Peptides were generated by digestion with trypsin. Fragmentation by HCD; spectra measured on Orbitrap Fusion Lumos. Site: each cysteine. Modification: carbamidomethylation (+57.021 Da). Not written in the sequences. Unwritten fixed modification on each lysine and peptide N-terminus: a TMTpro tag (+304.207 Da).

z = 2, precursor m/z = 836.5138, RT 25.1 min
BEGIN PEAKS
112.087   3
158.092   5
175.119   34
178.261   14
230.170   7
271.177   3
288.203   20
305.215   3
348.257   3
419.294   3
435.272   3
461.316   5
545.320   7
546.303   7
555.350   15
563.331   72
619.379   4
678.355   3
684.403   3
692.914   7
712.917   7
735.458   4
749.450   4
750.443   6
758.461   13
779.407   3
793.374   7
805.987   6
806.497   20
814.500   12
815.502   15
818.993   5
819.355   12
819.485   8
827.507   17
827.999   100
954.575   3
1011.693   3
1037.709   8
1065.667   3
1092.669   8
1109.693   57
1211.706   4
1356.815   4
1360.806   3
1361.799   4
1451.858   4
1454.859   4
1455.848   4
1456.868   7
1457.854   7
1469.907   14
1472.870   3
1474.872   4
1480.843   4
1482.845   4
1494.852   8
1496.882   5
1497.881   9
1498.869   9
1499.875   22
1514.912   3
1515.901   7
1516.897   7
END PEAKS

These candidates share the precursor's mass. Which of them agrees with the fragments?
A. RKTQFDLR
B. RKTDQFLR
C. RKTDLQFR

RKTDQFLR, option B.

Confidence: secure
Peak identities: 112.087 [R-17 immonium] | 158.092 [y1-17] | 175.119 [y1] | 271.177 [y2-17] | 288.203 [y2] | 305.215 [whole tag] | 435.272 [y3] | 461.316 [b1] | 545.320 [y4-18] | 546.303 [y4-17] | 555.350 [b4(2+)] | 563.331 [y4] | 619.379 [b5(2+)] | 678.355 [y5] | 684.403 [b6-17(2+)] | 692.914 [b6(2+)] | 749.450 [b7(2+)] | 779.407 [y6] | 827.507 [precursor-18(2+)] | 827.999 [precursor-17(2+)] | 1092.669 [b4-17] | 1109.693 [b4] | 1211.706 [y7]